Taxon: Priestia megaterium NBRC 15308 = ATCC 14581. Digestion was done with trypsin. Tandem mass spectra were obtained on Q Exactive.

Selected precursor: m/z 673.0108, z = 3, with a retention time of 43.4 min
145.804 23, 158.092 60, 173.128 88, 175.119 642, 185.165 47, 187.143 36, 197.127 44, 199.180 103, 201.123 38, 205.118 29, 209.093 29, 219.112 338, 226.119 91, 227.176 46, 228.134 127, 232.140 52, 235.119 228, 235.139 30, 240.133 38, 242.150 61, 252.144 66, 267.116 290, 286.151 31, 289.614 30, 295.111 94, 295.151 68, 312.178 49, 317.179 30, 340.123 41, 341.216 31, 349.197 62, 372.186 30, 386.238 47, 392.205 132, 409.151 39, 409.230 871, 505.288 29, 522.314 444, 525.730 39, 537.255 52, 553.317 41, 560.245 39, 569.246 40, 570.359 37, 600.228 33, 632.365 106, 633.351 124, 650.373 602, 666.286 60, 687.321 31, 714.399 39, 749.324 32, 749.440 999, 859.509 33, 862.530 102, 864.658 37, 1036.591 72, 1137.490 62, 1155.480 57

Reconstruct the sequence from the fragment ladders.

Precursor: m/z 673.0108; charge: 3+; neutral mass: 2016.011 Da.

y-ion ladder, read starting at the C-terminus, from H2O plus a proton (19.018):
y1 175.119: +156.101 = R
y2 312.178: +137.059 = H
y3 409.230: +97.052 = P
y4 522.314: +113.084 = L/I
y5 650.373: +128.059 = Q
y6 749.440: +99.067 = V
y7 862.530: +113.090 = L/I
y9 1036.591: +174.061 = a gap that may be A + C, or S + S (this step gives no order)
Last y -> MH+ (whole peptide): 980.43 = a gap, not read here

The b ladder begins at 1.007 (a proton) and is read from the N-terminus:
b2 295.111: +294.104 = a gap that may be F + M(+15.99), or M + Y (this step gives no order)
b3 409.151: +114.040 = N
b4 537.255: +128.104 = K
b5 666.286: +129.031 = E

From b 666.286, y 1036.591 and the neutral mass: 315.15 = a gap, not read here

Reading, N- to C-terminus: (294.104 Da)NKE(315.15 Da)(174.061 Da)LVQLPHR (unresolved stretches are given as masses). L is written for L/I.

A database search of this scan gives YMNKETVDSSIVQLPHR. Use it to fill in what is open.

- YM: calculated 294.104, observed 294.104
- TVD: calculated 315.143, observed 315.15
- SS: calculated 174.064, observed 174.061
Peptide mass: 2016.010 Da (calculated).

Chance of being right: 99%
Interpreted peaks: 175.119 -> y1, 312.178 -> y2, 409.230 -> y3, 205.118 -> y3++, 522.314 -> y4, 650.373 -> y5, 749.440 -> y6, 862.530 -> y7, 1036.591 -> y9, 295.111 -> b2, 409.151 -> b3, 537.255 -> b4, 666.286 -> b5, 158.092 -> y1-NH3, 295.151 -> y2-NH3, 392.205 -> y3-NH3, 505.288 -> y4-NH3, 633.351 -> y5-NH3, 317.179 -> y5-NH3++, 749.324 -> b6-H2O, 525.730 -> b9-H2O++, 1137.490 -> b10-H2O, 569.246 -> b10-H2O++, 267.116 -> a2, 173.128 -> internal TV-CO, 201.123 -> internal TV, 228.134 -> internal VQ, 235.119 -> internal PH, 242.150 -> internal QL, 341.216 -> internal IVQ, 372.186 -> internal NKE